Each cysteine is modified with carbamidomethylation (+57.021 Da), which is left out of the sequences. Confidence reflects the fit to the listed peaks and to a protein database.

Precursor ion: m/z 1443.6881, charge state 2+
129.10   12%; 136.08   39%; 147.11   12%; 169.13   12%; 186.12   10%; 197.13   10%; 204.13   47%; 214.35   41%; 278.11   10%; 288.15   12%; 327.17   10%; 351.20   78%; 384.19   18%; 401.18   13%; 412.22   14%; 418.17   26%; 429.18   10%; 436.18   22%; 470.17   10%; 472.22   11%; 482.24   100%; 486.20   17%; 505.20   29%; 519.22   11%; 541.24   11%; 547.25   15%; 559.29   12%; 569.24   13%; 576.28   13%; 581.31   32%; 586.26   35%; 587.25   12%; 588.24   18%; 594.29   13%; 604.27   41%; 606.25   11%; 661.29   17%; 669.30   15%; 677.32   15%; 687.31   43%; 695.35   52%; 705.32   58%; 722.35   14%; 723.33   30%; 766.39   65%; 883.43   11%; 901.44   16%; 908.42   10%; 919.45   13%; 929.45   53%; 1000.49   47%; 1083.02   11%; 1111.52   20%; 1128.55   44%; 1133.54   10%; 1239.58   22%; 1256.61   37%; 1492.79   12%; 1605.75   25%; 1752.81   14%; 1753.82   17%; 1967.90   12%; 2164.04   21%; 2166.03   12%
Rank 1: GGYGTSVTPVSQFYWQQAYANVMFGK
Assignment confidence: 0.99
Other possibilities: n/a
Mods: none
Molecular formula: C134H188N32O38S
Precursor mass error: +4.6 ppm
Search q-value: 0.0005
Neutral mass: 2885.362 Da
Assigned peaks: 129.10 (y1-H2O), 136.08 (immonium Y), 147.11 (y1), 169.13 (int(PV-CO)), 186.12 (y2-H2O), 197.13 (int(PV)), 204.13 (y2), 278.11 (b3), 288.15 (int(TSV)), 351.20 (y3), 412.22 (int(PVSQ)), 418.17 (b5-H2O), 436.18 (b5), 482.24 (y4), 505.20 (b6-H2O), 559.29 (int(PVSQF)), 581.31 (y5), 604.27 (b7-H2O), 695.35 (y6), 705.32 (b8-H2O), 722.35 (int(PVSQFY)), 723.33 (b8), 766.39 (y7), 901.44 (b10-H2O), 919.45 (b10), 929.45 (y8), 1000.49 (y9), 1111.52 (y10-NH3), 1128.55 (y10), 1239.58 (y11-NH3), 1256.61 (y11), 1605.75 (y13), 1752.81 (y14), 1753.82 (y14 isotope), 1967.90 (y16), 2164.04 (y18)

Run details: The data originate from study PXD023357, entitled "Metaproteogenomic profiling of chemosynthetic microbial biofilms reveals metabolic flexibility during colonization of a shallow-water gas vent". The proteins underwent trypsin digestion.